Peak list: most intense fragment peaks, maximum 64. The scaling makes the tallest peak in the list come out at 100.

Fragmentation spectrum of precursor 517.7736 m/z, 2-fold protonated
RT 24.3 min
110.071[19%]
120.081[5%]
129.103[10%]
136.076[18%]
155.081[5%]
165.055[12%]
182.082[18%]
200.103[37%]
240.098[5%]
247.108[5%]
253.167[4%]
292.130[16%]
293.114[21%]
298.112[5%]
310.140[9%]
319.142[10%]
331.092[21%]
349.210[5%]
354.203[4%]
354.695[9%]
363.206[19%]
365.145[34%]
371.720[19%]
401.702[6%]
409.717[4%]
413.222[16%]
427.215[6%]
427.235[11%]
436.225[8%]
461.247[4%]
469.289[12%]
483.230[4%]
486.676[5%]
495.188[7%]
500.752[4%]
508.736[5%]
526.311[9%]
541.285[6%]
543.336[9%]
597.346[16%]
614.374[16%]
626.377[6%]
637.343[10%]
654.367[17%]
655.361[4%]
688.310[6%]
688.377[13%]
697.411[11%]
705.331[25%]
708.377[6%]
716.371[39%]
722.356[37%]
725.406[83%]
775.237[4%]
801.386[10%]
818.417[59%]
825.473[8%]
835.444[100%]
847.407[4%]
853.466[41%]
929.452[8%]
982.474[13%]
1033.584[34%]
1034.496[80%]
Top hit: AQIRQQQY (confidence 99%)
Elemental formula: C44H71N15O14
Error: +2.1 ppm
Explained intensity: 53%
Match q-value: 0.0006
Stretches of unproven order: A1-Q2
Fragment assignments:
* 182.082 = y1
* 310.140 = y2
* 722.356 = y5
* 835.444 = y6
* 200.103 = b2
* 469.289 = b4
* 597.346 = b5
* 725.406 = b6
* 363.206 = b6++
* 853.466 = b7
* 427.235 = b7++
* 292.130 = y2-H2O
* 293.114 = y2-NH3
* 705.331 = y5-NH3
* 818.417 = y6-NH3
* 708.377 = b6-NH3
* 354.203 = b6-H2O++
* 354.695 = b6-NH3++
* 697.411 = a6
* 825.473 = a7
* 526.311 = internal QIRQ
* 541.285 = internal RQQQ
* 136.076 = imm(Y)

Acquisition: The sample was taken from Homo sapiens. Sample conditions: material: primary tumor tissue (colon); clinical group: colorectal adenocarcinoma; extract: HLA class I peptides (W6/32 immunoprecipitation). These peptides were analyzed without prior protease digestion. Spectra from Orbitrap Ascend.